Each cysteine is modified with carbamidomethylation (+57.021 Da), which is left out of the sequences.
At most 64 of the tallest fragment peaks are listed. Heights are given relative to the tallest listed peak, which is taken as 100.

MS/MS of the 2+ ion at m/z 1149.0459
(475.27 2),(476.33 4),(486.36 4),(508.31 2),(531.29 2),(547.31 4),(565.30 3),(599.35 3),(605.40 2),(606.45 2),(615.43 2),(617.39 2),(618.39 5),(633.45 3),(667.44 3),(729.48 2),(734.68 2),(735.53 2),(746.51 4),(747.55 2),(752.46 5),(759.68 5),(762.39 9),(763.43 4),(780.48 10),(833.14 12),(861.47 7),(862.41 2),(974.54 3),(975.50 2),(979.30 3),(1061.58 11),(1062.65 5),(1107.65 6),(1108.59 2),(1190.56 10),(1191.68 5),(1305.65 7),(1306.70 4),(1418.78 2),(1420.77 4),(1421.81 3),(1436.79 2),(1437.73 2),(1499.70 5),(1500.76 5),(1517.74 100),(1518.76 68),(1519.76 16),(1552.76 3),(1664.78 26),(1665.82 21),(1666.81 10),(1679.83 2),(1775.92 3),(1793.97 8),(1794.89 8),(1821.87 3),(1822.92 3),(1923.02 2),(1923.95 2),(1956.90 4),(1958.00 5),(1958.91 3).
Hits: {"GLGIYEFPDDESIDQAATVEK": 0.99}
Formula: C101H153N23O38 | Calculated monoisotopic mass: 2296.0747 Da | Bonds covered: 13 of 20 | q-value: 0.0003 | Protein: PB1 domain-containing protein (mhp683, Q5ZZM4) | Protein positions: 1160-1180 | Taxon: Mesomycoplasma hyopneumoniae | Order not fixed by the main ion series: G1-I4, S12-I13, V19-K21
Peaks accounted for: 547.31 [y5] | 618.39 [y6] | 746.51 [y7] | 861.47 [y8] | 1061.58 [y10] | 1190.56 [y11] | 1420.77 [y13] | 1517.74 [y14] | 1664.78 [y15] | 833.14 [y15++] | 1793.97 [y16] | 1956.90 [y17] | 633.45 [b6] | 780.48 [b7] | 1107.65 [b10] | 1436.79 [b13] | 1679.83 [b15] | 1821.87 [b17] | 1923.02 [b18] | 729.48 [y7-NH3] | 1499.70 [y14-H2O] | 1775.92 [y16-H2O] | 486.36 [b5-H2O] | 615.43 [b6-H2O] | 762.39 [b7-H2O] | 1418.78 [b13-H2O] | 605.40 [a6] | 752.46 [a7] | 747.55 [y7 isotope] | 862.41 [y8 isotope] | 1062.65 [y10 isotope] | 1108.59 [b10 isotope] | 1191.68 [y11 isotope] | 1421.81 [y13 isotope] | 1437.73 [b13 isotope] | 1518.76 [y14 isotope] | 1665.82 [y15 isotope] | 1794.89 [y16 isotope] | 1822.92 [b17 isotope] | 1923.95 [b18 isotope] | 1958.00 [y17 isotope]

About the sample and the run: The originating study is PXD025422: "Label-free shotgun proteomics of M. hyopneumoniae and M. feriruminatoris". Species listed for the study: Mesomycoplasma hyopneumoniae 232 and Mycoplasma feriruminatoris. Sample conditions: strain: 232; material: cells; medium: Hayflick medium without glucose with 0.5% sodium pyruvate; time: 48 h growth. The sample was digested using trypsin. The peptide ions were fragmented by CID; the mass spectrometer was LTQ Orbitrap Velos. Low-resolution MS/MS; allow 0.5 m/z on fragment masses.